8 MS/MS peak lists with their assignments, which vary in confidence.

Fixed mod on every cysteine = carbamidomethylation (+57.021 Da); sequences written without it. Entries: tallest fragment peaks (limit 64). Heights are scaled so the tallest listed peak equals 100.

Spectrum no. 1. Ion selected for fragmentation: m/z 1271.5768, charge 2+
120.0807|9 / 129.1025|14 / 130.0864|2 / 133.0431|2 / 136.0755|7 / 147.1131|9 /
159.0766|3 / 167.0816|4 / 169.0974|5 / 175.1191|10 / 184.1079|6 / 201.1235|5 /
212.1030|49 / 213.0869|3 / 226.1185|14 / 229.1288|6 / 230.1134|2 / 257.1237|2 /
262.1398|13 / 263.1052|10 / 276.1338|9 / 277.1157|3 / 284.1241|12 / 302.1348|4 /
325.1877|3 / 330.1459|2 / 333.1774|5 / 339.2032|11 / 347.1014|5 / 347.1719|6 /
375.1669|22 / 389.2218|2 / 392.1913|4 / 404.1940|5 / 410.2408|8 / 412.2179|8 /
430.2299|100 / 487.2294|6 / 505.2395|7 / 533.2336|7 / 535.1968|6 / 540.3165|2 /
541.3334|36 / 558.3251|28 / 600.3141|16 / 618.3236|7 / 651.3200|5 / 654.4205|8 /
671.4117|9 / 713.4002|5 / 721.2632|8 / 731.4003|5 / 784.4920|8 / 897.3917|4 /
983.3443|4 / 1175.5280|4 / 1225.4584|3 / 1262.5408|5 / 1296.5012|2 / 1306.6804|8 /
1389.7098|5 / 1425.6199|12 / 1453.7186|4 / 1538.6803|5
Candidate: STSDGSNMSSLDSTQEVAPVATETK (prob. 50%) / SVM[+15.9949]QDTSKQYFTITDYDDRGR (prob. 15%)
Assigned peaks, taking the likeliest candidate:
129.1025,y(1)-H2O
130.0864,y(1)-NH3
147.1131,y(1)
535.1968,b(6)

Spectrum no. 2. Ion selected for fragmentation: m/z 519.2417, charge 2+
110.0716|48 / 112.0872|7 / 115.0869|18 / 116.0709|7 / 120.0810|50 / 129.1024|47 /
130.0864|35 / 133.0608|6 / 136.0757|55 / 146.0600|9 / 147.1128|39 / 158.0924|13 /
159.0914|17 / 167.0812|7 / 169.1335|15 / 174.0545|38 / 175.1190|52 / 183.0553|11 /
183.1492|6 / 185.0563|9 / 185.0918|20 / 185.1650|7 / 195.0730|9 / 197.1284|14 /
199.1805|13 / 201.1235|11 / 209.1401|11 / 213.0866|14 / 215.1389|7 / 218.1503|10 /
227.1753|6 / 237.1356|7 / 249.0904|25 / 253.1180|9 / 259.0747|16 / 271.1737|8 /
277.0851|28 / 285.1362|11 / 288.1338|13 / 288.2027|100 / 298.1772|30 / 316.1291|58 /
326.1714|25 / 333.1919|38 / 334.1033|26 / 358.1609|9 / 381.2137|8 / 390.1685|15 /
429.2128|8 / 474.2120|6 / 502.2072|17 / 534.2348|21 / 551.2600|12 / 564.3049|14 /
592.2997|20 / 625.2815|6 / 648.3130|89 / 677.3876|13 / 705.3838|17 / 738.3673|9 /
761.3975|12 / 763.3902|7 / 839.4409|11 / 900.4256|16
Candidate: M[+15.9949]ELPW[+31.9898]WK (prob. 90%)
Assigned peaks:
129.1024,y(1)-H2O
130.0864,y(1)-NH3
147.1128,y(1)
159.0914,imm W
213.0866,b(2)-CH4SO
249.0904,a(2)
259.0747,b(2)-H2O
277.0851,b(2)
326.1714,b(3)-CH4SO
333.1919,y(2)
390.1685,b(3)
429.2128,internal LPW[+31.9898]
502.2072,internal PW[+31.9898]W
534.2348,y(3)-NH3
551.2600,y(3)
648.3130,y(4)
761.3975,y(5)

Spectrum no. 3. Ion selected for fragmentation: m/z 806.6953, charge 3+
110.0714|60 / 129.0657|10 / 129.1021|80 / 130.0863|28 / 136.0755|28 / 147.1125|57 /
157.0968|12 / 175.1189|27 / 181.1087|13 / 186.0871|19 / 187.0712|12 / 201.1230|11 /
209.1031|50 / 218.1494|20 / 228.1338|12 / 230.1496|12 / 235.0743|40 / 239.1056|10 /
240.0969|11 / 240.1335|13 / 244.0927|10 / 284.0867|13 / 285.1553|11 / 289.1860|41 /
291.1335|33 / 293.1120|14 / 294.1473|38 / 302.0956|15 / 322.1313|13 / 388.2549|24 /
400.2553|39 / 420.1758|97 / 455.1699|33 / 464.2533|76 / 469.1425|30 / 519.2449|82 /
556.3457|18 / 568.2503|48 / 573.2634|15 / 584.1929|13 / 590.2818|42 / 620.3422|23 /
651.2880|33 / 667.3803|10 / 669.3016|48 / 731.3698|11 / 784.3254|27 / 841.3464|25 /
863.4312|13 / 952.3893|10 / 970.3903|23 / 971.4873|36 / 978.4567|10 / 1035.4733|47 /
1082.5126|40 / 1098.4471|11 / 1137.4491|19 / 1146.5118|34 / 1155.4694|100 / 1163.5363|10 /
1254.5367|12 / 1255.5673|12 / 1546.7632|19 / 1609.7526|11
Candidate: HAMDLTN[+0.9840]GEQGVQGDDQGVGLM[+15.9949]K via the M+1 peak (prob. 90%)
Assigned peaks:
110.0714,imm H
129.1021,y(1)-H2O
130.0863,y(1)-NH3
147.1125,y(1)
157.0968,internal GV
181.1087,a(2)
186.0871,internal QG
187.0712,internal GE
209.1031,b(2)
228.1338,internal VQ
230.1496,y(2)-CH4SO
244.0927,internal DQ
284.0867,internal N[+0.9840]GE-H2O
285.1553,internal QGV
294.1473,y(2)
302.0956,internal N[+0.9840]GE
322.1313,b(3)-H2O
400.2553,y(4)-CH4SO
455.1699,b(4)
464.2533,y(4)
556.3457,y(6)-CH4SO
568.2503,b(5)
573.2634,y(11)-H2O++
620.3422,y(6)
651.2880,b(6)-H2O
669.3016,b(6)
731.3698,y(7)-NH3
784.3254,b(7)
841.3464,b(8)
863.4312,y(8)
952.3893,b(9)-H2O
970.3903,b(9)
978.4567,y(9)
1035.4733,y(10)
1098.4471,b(10)
1137.4491,b(11)-H2O
1146.5118,y(11)-NH3
1155.4694,b(11)
1163.5363,y(11)
1254.5367,b(12)

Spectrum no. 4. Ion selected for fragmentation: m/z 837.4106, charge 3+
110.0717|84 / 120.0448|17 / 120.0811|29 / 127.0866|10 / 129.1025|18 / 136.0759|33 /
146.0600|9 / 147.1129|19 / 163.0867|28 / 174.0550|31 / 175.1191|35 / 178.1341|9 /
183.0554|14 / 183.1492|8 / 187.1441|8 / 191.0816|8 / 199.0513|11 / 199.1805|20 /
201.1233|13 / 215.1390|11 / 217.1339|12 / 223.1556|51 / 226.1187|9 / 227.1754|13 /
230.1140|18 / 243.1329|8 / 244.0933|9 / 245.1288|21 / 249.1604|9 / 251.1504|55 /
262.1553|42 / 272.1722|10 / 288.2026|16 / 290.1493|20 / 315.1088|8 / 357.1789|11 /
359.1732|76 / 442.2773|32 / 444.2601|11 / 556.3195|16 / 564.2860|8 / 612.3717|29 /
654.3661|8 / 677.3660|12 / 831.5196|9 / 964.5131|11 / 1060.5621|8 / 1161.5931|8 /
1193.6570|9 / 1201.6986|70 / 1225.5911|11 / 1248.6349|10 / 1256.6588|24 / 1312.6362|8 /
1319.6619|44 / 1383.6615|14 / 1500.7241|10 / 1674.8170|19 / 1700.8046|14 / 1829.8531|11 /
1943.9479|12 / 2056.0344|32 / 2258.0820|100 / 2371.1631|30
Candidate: HLSDLLEAEEDEVSSSLPERPR via the M+2 peak (prob. 75%)
Assigned peaks:
110.0717,imm H
175.1191,y(1)
223.1556,a(2)
251.1504,b(2)
272.1722,y(2)
654.3661,y(5)
1256.6588,y(11)
1500.7241,y(13)
1700.8046,y(15)
1829.8531,y(16)
2056.0344,y(18)
2258.0820,y(20)
2371.1631,y(21)

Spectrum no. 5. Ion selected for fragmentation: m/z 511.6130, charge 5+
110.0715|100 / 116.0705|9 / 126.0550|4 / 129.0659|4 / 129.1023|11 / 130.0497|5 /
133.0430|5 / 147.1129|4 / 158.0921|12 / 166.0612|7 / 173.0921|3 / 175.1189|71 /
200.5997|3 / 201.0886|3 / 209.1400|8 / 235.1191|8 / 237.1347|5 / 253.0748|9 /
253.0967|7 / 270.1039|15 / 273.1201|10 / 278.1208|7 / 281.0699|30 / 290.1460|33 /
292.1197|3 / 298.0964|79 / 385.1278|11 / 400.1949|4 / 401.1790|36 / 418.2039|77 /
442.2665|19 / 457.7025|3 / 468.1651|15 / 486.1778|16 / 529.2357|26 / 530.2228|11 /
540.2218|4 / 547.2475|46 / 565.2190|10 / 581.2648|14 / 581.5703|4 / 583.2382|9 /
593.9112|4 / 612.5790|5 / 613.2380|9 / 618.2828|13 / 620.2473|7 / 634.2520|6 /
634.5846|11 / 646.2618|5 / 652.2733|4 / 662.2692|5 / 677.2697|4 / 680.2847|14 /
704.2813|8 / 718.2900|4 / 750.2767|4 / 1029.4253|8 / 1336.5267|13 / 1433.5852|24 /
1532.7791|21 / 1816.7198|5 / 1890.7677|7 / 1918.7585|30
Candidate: CHSTPPPHDADSSHHN[+0.9840]GTAEQDR (prob. 90%)
Assigned peaks:
110.0715,imm H
133.0430,a(1)
158.0921,y(1)-NH3
173.0921,internal TA
175.1189,y(1)
200.5997,y(3)-H2O++
201.0886,internal AE
235.1191,internal PH
270.1039,a(2)
273.1201,y(2)-NH3
290.1460,y(2)
292.1197,b(5)++
298.0964,b(2)
385.1278,b(3)
400.1949,y(3)-H2O
401.1790,y(3)-NH3
418.2039,y(3)
457.7025,b(8)++
468.1651,b(4)-H2O
486.1778,b(4)
529.2357,y(4)-H2O
530.2228,y(4)-NH3
547.2475,y(4)
565.2190,b(5)-H2O
583.2382,b(5)
612.5790,b(17)+++
618.2828,y(5)
646.2618,b(18)+++
662.2692,b(6)-H2O
680.2847,b(6)
1029.4253,b(9)
1918.7585,b(18)-H2O

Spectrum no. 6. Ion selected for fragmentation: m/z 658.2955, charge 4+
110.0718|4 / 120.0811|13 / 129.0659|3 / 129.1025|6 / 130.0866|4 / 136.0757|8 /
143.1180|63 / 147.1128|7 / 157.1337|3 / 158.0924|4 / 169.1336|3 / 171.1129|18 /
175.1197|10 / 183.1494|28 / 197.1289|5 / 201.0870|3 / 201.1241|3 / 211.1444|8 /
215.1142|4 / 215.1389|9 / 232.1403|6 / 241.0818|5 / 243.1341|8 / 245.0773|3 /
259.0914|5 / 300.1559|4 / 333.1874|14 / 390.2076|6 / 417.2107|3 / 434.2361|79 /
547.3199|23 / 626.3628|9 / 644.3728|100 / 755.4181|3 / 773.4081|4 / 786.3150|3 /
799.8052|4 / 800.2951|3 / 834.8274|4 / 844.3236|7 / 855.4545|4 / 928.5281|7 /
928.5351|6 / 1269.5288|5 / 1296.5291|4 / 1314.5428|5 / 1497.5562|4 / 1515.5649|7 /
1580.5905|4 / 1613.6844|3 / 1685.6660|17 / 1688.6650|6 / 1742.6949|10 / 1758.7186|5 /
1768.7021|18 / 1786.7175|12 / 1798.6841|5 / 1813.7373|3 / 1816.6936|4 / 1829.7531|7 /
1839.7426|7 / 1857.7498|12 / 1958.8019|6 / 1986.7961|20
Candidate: GIEEEDVSPGFVLCDTAEPITTGR plus a calcium ion in place of two protons (+37.947 Da), site not determined (prob. 40%)
Assigned peaks:
120.0811,imm F
143.1180,a(2)
158.0924,y(1)-NH3
171.1129,b(2)
175.1197,y(1)
183.1494,internal PI-CO
197.1289,internal IT-H2O
201.0870,internal AE
211.1444,internal PI
215.1142,y(2)-NH3
215.1389,internal IT
232.1403,y(2)
243.1341,internal IE
245.0773,internal ED
300.1559,b(3)
333.1874,y(3)
417.2107,y(4)-NH3
434.2361,y(4)
547.3199,y(5)
626.3628,y(6)-H2O
644.3728,y(6)
773.4081,y(7)
1685.6660,b(15)
1758.7186,a(16)
1768.7021,b(16)-H2O
1786.7175,b(16)
1829.7531,a(17)
1839.7426,b(17)-H2O
1857.7498,b(17)
1958.8019,a(18)
1986.7961,b(18)

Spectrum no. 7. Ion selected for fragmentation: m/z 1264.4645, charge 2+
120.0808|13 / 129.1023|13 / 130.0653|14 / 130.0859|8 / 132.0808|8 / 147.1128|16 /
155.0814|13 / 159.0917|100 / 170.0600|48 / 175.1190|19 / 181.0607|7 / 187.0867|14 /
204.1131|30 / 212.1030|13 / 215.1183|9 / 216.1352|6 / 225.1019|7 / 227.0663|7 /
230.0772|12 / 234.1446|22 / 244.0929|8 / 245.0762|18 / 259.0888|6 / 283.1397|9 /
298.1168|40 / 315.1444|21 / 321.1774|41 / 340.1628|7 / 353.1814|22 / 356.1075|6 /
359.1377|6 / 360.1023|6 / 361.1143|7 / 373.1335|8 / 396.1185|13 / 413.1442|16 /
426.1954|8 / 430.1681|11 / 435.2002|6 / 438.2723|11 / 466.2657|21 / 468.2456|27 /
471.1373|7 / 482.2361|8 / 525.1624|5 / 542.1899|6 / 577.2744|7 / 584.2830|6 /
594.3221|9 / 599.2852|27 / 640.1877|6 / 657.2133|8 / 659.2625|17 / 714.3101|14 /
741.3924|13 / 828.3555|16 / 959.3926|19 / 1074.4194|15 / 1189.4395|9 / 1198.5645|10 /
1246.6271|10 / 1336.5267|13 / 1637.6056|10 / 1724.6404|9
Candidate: WQDEDESGDEFDDMNDMFSSK via the M+1 peak (prob. 99%)
Assigned peaks:
120.0808,imm F
129.1023,y(1)-H2O
130.0859,y(1)-NH3
147.1128,y(1)
159.0917,imm W
216.1352,y(2)-H2O
227.0663,internal DE-H2O
230.0772,internal ND
234.1446,y(2)
244.0929,internal QD
245.0762,internal DE
298.1168,b(2)-NH3
315.1444,b(2)
321.1774,y(3)
360.1023,internal DED
361.1143,internal DMN
373.1335,internal QDE
413.1442,b(3)-NH3
430.1681,b(3)
468.2456,y(4)
542.1899,b(4)-NH3
599.2852,y(5)
657.2133,b(5)-NH3
714.3101,y(6)
828.3555,y(7)
959.3926,y(8)
1074.4194,y(9)
1189.4395,y(10)
1336.5267,y(11)
1637.6056,y(14)
1724.6404,y(15)

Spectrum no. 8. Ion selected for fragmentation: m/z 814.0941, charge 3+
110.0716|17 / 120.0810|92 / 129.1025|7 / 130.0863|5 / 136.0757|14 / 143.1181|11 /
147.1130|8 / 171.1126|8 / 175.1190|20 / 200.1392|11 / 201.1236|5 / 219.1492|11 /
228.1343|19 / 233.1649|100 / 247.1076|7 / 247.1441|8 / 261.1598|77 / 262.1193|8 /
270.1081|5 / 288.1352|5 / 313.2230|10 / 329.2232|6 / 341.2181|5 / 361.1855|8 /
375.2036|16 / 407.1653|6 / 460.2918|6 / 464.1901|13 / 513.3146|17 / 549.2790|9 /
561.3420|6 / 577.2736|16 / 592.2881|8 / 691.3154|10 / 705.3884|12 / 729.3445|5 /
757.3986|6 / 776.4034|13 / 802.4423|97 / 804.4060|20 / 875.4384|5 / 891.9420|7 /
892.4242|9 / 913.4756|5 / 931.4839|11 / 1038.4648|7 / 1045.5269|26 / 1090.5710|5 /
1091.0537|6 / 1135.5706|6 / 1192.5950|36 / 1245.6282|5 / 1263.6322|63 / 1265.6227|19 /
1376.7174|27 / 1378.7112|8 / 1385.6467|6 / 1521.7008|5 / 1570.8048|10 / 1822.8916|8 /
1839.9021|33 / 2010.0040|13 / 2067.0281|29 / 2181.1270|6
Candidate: LFIGGIGPDGHIAFNEPGSSLVSR (prob. 99%)
Assigned peaks:
110.0716,imm H
120.0810,imm F
143.1181,internal IG-CO
171.1126,internal IG
175.1190,y(1)
201.1236,internal SL
228.1343,internal IGG
233.1649,a(2)
261.1598,b(2)
262.1193,internal FN
270.1081,internal GPD
341.2181,internal IGGI
375.2036,internal FIGG
407.1653,internal PDGH
705.3884,y(7)
757.3986,y(14)++
802.4423,y(8)
891.9420,y(17)++
913.4756,y(9)-H2O
931.4839,y(9)
1045.5269,y(10)
1192.5950,y(11)
1245.6282,y(12)-H2O
1263.6322,y(12)
1376.7174,y(13)
1570.8048,y(15)
1839.9021,y(18)
2010.0040,y(20)
2067.0281,y(21)

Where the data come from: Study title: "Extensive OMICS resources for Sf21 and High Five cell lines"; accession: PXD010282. Organisms in this study: Spodoptera frugiperda and Trichoplusia ni. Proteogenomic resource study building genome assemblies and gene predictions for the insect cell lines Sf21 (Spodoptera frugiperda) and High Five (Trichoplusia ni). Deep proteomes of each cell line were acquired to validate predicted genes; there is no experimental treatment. Digestion of the proteins employed trypsin. Charge deconvolution was applied to those fragments whose charge was readable.